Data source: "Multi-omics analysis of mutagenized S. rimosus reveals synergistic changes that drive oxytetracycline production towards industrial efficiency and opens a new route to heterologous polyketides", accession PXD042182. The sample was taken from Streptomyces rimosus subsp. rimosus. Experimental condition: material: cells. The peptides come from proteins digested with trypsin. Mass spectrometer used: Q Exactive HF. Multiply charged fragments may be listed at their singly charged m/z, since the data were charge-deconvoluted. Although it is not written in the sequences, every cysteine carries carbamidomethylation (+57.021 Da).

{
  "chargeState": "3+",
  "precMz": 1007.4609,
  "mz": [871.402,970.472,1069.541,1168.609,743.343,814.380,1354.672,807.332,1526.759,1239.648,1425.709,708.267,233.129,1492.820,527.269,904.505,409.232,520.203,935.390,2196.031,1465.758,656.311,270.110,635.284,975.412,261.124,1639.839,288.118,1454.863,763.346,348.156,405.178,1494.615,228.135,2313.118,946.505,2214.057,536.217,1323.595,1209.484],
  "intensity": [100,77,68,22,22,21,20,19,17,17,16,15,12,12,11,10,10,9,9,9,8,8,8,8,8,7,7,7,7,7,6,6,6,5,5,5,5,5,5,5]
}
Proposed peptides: {"GDPYSGMVQMADELTADAVVVGASESAGHR": "99%"}
Mods: none
Elemental formula: C125H198N36O47S2
Mass error: -1.4 ppm
Explained intensity: 88%
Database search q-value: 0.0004
Protein: Universal stress protein family protein (SRIMR7_05175, A0ABY3YW04)
Species: Streptomyces rimosus
Ions assigned:
871.402,y9
970.472,y10
1069.541,y11
1168.609,y12
743.343,y7
814.380,y8
1354.672,y14
807.332,b8
1526.759,y16
1239.648,y13
1425.709,y15
708.267,b7
233.129,int PY-CO
527.269,y5
520.203,b5
935.390,b9
2196.031,y22-H2O
656.311,y6
270.110,b3
635.284,int PYSGMV
261.124,int PY
1639.839,y17
288.118,int TAD
348.156,int PYS
405.178,int PYSG
1494.615,b14
228.135,int VQ
2313.118,y23
2214.057,y22
536.217,int PYSGM